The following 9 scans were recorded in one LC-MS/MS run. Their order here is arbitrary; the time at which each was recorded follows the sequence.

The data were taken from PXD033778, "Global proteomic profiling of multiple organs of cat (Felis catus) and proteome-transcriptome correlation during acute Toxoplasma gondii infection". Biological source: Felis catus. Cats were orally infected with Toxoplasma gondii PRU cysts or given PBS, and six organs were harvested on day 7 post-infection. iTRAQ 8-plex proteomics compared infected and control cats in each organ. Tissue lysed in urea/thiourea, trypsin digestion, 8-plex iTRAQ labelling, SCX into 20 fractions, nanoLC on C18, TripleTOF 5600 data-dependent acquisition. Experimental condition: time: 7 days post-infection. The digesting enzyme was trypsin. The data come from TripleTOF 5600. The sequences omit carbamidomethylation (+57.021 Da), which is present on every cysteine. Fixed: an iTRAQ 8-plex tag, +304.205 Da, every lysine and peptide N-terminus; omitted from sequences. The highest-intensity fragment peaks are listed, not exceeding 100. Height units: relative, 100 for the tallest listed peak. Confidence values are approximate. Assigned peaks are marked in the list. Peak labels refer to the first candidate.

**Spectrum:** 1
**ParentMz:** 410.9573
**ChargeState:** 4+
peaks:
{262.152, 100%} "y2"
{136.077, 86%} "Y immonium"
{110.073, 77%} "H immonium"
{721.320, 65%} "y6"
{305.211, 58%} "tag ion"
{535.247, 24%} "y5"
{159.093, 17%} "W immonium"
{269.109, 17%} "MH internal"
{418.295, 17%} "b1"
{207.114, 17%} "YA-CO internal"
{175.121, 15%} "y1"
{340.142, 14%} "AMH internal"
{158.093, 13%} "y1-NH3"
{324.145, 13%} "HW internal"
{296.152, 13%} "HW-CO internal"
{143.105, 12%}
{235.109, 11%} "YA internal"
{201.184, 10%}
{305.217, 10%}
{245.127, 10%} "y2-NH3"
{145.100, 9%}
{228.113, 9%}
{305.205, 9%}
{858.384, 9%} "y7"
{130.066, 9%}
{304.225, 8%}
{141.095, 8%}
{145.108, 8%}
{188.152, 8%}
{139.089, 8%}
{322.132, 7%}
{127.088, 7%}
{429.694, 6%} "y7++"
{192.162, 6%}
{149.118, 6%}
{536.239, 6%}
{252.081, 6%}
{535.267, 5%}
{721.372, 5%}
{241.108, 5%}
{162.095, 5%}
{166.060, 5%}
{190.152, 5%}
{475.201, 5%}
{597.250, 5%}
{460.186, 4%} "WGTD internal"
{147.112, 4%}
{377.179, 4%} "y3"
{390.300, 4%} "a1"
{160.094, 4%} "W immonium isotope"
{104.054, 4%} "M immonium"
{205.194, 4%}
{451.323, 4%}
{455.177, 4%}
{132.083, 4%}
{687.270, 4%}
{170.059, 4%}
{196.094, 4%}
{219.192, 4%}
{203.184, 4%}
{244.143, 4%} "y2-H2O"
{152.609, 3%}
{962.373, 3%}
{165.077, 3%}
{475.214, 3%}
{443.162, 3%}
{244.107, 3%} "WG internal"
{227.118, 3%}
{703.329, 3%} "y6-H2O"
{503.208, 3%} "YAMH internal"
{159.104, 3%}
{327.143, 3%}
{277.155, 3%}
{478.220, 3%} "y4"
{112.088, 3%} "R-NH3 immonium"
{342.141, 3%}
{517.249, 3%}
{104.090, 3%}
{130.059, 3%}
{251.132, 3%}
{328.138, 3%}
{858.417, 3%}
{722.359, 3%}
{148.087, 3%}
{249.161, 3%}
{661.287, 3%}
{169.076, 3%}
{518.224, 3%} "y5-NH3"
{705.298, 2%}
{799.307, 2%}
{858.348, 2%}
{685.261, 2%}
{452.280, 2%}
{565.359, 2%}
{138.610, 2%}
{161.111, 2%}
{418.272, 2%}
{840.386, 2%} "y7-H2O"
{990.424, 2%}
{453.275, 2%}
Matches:
- IYAMHWGTDSR | confident
RT: 28.1 min

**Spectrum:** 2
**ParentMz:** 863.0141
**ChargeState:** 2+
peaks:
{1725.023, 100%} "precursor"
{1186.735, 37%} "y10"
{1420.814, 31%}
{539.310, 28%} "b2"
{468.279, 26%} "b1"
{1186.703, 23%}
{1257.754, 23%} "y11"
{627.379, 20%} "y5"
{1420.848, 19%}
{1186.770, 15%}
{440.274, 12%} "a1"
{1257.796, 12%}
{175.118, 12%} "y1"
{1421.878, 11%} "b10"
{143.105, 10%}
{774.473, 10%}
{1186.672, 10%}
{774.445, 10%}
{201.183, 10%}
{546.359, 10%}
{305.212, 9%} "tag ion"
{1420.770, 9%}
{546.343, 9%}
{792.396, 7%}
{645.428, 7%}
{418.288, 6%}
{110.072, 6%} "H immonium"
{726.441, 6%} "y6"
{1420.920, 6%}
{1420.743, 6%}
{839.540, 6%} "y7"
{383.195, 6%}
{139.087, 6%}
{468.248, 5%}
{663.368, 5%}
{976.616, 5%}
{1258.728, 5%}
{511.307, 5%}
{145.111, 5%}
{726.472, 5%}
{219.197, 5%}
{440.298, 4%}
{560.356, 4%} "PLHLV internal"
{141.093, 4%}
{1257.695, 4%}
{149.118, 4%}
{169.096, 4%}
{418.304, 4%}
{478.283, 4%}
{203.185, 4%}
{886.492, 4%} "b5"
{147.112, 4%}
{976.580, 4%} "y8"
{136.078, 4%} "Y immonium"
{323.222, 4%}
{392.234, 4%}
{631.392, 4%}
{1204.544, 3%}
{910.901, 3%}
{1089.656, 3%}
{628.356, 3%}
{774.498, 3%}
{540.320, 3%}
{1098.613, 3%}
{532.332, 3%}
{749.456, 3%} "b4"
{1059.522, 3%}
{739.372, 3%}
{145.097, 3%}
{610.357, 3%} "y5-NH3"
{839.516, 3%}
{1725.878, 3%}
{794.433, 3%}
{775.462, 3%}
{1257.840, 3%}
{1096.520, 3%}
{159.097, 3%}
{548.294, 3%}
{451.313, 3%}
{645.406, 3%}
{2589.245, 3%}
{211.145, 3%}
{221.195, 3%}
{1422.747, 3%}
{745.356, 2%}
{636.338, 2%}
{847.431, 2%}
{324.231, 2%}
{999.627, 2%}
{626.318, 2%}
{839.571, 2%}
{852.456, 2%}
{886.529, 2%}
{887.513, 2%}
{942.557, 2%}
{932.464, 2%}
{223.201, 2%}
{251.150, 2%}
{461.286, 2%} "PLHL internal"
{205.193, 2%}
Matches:
- YAPLHLVPLIER | confident
RT: 33.9 min

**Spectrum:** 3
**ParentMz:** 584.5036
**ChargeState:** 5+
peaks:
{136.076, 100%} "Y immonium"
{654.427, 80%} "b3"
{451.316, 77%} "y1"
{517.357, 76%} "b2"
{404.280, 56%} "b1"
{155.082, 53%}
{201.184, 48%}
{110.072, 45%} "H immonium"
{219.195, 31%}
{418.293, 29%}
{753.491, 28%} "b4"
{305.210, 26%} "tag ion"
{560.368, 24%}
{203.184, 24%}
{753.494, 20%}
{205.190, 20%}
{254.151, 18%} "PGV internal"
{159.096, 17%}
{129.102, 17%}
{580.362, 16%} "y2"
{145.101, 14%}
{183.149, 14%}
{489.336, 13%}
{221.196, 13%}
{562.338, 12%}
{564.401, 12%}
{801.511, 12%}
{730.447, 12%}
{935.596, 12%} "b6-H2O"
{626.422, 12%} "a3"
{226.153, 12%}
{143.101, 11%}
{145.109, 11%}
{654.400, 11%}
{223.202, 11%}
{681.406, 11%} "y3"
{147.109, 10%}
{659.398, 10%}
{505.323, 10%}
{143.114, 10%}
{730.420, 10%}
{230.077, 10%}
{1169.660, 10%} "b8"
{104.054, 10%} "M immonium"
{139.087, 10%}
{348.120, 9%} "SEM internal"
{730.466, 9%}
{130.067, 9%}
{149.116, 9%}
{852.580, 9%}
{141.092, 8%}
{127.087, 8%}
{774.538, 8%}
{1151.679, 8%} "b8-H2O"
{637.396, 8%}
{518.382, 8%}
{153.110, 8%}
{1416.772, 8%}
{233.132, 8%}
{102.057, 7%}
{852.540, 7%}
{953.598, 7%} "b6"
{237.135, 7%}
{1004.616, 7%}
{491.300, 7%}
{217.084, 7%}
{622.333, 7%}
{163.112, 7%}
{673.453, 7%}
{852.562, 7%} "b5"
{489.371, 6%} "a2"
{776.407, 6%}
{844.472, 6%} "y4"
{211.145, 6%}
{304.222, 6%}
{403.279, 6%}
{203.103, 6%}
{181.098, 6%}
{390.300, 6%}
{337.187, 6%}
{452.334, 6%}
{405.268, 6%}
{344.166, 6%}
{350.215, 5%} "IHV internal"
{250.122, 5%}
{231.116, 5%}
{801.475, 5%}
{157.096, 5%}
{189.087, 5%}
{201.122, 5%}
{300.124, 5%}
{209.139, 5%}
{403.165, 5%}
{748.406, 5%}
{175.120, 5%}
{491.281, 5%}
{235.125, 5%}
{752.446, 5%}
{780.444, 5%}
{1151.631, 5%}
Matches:
- VIHVVTSEMDNYEPGVYTEK | confident
RT: 35.1 min

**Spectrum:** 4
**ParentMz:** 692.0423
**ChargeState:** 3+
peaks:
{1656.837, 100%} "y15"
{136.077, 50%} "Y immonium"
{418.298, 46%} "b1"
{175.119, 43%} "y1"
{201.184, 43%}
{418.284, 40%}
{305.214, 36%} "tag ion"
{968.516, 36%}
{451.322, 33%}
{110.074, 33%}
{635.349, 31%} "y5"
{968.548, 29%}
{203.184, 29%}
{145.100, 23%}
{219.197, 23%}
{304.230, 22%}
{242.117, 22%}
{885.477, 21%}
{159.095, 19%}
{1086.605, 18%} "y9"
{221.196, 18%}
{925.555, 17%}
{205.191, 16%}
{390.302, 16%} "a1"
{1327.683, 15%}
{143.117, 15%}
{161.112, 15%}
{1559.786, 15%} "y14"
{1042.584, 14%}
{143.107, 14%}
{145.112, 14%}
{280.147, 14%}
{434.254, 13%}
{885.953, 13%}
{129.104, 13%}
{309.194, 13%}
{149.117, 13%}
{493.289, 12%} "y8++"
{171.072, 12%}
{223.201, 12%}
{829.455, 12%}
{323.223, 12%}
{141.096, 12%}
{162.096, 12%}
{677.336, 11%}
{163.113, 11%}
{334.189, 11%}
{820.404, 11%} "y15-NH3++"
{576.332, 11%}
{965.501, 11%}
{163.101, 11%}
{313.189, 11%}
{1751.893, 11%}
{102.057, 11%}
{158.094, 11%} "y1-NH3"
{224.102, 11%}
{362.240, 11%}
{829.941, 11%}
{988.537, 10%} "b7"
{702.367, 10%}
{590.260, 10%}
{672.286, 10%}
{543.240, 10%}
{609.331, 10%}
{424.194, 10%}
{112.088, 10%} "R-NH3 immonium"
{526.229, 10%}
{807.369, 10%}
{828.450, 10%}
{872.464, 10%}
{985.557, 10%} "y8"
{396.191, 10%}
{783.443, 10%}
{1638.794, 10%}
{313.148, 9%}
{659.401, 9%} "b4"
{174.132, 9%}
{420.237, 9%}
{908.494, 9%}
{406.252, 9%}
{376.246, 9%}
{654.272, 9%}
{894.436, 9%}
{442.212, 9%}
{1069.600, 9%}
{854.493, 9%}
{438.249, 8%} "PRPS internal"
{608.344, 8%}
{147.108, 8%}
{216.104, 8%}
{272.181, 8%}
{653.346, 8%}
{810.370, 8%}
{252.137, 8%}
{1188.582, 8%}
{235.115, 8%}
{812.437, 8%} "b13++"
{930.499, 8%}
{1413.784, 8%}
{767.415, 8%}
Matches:
- LPSGAEETPPRPSLYR | confident
RT: 23.9 min

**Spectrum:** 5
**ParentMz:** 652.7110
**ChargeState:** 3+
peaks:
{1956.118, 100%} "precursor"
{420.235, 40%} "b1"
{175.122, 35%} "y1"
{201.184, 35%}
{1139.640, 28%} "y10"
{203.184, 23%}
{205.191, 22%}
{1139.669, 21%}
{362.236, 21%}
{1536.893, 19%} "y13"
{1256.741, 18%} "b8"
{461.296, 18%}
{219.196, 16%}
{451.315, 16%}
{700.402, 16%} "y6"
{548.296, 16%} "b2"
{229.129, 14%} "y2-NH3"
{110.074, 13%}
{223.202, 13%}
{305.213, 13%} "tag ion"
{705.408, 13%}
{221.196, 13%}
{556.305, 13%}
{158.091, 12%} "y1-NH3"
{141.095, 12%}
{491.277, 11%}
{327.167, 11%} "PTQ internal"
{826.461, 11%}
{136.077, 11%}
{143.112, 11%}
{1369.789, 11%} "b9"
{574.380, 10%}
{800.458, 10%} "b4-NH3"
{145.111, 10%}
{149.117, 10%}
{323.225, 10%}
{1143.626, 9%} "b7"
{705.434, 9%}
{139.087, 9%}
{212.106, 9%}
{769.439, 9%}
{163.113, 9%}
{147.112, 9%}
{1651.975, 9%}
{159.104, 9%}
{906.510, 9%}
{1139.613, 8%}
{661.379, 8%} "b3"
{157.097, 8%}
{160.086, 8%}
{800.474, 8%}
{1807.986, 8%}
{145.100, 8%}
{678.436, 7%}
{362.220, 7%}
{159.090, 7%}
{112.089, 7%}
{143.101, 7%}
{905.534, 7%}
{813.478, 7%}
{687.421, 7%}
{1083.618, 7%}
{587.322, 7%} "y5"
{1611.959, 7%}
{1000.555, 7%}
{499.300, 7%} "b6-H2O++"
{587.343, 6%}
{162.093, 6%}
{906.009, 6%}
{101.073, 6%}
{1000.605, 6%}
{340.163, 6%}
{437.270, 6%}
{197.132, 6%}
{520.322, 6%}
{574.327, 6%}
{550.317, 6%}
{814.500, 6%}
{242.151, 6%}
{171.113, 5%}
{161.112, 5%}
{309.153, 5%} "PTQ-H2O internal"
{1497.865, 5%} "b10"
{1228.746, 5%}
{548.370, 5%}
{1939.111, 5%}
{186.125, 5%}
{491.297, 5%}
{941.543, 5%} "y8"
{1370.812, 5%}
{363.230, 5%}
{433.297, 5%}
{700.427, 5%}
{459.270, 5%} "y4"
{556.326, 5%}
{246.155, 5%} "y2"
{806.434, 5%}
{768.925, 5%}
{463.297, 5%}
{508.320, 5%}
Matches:
- DQLRPTQLLQNVAR | confident
RT: 28.6 min

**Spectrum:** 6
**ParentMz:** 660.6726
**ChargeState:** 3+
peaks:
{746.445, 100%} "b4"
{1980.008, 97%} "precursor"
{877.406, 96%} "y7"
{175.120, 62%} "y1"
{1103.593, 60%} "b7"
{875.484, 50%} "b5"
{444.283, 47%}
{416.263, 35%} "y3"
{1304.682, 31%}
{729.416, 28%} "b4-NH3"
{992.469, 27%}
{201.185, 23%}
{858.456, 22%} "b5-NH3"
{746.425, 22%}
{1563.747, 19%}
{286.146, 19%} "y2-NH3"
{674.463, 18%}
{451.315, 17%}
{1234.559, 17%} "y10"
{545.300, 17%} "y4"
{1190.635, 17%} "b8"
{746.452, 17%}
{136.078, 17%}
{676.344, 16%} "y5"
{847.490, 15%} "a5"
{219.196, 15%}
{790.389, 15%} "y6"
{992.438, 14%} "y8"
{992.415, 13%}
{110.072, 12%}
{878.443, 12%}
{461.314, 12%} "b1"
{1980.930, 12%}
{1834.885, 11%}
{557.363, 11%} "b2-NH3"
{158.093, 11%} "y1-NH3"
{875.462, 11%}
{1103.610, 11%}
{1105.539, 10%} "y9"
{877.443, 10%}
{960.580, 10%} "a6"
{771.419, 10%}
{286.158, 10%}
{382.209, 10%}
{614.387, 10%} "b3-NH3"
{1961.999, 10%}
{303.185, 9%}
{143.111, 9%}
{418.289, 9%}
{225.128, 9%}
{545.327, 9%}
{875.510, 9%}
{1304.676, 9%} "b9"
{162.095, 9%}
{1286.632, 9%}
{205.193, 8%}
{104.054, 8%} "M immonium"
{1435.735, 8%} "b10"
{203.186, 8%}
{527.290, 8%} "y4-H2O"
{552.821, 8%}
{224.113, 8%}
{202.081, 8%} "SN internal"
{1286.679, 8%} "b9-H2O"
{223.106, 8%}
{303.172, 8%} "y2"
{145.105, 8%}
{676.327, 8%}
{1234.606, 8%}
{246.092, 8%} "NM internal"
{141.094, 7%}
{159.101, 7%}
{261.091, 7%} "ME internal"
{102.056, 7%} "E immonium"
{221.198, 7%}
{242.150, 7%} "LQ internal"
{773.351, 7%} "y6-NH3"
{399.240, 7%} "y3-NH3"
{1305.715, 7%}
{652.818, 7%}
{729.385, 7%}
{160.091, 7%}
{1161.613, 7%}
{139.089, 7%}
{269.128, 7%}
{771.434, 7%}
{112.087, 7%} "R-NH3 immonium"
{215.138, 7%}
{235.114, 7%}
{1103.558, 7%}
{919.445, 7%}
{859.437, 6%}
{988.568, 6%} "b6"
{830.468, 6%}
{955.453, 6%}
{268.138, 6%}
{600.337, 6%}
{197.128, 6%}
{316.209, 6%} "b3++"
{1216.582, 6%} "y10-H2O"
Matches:
- RIGDELDSNMELQR | confident
RT: 25.0 min

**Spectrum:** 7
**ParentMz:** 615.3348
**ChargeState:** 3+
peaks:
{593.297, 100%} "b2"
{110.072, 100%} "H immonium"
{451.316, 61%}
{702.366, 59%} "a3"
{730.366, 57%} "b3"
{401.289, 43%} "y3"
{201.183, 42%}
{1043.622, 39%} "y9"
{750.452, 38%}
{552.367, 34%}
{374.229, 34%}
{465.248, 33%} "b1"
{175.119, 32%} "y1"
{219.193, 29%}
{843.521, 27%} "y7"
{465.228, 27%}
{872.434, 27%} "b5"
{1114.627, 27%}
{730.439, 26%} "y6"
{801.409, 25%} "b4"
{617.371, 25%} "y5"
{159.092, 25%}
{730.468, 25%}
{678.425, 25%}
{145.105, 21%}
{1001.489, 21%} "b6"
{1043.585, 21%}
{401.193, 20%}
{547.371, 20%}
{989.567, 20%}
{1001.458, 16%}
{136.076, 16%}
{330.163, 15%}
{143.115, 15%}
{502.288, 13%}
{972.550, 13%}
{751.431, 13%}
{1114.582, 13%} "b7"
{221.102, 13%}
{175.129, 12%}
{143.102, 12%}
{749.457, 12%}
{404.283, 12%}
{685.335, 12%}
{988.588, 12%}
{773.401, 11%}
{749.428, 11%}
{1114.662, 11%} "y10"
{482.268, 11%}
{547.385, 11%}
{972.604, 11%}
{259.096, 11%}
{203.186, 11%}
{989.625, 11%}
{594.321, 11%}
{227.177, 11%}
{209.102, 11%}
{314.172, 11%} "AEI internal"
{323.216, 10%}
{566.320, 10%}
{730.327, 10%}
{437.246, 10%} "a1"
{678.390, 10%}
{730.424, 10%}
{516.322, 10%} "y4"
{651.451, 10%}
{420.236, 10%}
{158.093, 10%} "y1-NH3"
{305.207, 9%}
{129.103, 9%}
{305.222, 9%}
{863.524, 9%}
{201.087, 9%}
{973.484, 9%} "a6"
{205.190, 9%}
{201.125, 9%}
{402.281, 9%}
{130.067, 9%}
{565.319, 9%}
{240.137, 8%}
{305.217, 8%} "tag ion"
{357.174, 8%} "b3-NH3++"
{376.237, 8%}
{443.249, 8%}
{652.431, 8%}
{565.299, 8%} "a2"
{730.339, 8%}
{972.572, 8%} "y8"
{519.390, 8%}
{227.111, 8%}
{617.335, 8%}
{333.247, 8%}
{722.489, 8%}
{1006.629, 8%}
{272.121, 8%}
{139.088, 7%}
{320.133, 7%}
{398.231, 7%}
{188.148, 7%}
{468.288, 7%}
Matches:
- CQHAAEIITDLLR | confident
RT: 36.9 min

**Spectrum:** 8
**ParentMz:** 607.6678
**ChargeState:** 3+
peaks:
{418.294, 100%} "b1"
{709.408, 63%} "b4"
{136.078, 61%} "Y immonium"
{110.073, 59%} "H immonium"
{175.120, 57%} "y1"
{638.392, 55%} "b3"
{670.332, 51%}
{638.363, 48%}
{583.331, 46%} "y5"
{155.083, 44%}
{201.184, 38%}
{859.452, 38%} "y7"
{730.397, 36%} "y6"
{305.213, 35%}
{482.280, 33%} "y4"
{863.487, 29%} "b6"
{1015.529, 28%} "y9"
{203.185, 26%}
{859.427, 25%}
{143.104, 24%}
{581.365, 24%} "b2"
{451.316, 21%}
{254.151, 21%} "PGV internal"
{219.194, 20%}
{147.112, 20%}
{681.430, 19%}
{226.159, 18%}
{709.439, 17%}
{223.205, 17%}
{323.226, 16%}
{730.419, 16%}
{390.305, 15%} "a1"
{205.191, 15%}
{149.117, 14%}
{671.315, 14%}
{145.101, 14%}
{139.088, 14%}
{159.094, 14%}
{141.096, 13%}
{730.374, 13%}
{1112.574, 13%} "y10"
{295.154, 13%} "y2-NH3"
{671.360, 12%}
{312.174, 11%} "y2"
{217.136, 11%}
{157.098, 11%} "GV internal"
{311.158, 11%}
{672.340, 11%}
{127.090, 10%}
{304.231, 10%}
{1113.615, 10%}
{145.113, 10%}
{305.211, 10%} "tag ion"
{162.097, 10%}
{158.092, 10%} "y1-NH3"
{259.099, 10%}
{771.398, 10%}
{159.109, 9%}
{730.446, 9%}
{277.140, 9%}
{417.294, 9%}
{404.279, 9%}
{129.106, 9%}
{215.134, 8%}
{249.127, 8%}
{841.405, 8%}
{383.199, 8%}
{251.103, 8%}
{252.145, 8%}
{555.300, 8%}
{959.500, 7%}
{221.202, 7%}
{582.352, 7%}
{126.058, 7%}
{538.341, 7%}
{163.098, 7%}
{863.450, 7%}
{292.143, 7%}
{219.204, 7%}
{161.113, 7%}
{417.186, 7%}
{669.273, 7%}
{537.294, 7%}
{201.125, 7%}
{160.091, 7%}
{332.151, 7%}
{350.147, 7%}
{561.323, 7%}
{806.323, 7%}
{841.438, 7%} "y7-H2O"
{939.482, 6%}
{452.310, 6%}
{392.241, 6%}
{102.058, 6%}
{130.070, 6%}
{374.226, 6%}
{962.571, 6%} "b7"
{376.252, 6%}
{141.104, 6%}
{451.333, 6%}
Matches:
- IYGAPGVEFTGLHR | confident
RT: 29.3 min

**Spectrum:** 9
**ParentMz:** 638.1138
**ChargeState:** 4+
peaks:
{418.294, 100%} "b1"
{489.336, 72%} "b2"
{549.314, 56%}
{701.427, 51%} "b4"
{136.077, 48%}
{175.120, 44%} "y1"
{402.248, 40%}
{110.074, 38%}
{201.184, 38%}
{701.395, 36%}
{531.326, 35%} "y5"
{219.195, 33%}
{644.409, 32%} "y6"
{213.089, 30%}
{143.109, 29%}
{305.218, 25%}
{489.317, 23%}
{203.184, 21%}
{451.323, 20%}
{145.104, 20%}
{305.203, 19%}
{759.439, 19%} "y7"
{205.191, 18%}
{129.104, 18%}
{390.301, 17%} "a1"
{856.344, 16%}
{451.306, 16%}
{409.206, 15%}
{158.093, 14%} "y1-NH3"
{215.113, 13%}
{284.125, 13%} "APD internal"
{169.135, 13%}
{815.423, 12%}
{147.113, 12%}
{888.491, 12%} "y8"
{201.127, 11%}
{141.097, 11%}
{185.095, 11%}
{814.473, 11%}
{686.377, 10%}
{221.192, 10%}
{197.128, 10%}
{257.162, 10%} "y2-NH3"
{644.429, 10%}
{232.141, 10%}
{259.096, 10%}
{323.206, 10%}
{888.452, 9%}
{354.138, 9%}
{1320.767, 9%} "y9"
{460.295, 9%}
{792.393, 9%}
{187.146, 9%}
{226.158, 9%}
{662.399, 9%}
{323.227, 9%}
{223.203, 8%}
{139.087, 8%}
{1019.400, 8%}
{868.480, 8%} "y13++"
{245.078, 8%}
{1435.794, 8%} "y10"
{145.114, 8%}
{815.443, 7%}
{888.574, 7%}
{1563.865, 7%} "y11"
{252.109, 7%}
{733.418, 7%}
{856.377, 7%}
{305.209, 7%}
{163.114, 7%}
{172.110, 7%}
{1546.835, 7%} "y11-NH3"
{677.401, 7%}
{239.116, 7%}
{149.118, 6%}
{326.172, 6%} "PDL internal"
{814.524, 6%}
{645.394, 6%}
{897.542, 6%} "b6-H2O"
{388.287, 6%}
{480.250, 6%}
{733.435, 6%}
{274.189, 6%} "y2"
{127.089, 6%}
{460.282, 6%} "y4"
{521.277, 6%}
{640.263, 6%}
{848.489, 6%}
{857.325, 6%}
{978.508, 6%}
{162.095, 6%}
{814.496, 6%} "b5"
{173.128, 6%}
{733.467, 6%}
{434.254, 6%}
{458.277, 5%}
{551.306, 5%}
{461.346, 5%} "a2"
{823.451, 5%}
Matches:
- IAPDLTAQDKEDIASVVR | confident
RT: 31.7 min